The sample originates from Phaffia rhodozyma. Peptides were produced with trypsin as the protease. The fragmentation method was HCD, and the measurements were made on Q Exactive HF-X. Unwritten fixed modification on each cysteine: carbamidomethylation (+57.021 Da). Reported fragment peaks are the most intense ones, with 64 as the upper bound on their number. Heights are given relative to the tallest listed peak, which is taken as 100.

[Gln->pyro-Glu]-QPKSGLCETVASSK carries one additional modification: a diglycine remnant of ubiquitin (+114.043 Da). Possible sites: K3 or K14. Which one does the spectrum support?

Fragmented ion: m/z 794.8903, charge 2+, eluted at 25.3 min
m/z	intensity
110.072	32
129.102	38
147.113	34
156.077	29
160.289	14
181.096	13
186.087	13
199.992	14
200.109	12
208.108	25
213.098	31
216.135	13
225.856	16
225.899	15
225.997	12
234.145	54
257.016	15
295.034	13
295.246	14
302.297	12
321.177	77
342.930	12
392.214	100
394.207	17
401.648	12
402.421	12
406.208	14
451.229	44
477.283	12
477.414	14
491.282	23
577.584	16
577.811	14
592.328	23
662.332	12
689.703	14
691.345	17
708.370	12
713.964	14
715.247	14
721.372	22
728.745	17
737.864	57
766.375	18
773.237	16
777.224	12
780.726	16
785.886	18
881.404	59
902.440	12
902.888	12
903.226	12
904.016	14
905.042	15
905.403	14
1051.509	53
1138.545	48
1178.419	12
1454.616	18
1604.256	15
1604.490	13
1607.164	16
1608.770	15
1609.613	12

The assignment to K3 agrees with y3 at 321.177, y4 at 392.214 and y8 at 881.404, while the assignment to K14 does not. The location is K3: [Gln->pyro-Glu]-QPK[GG]SGLCETVASSK.

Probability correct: 90%
Ion assignments:
129.102: y1-H2O
147.113: y1
181.096: a2
216.135: y2-H2O
234.145: y2
321.177: y3
392.214: y4
451.229: b3
491.282: y5
592.328: y6
691.345: b6-NH3
708.370: b6
721.372: y7
785.886: precursor-H2O^2
881.404: y8
1051.509: y10
1138.545: y11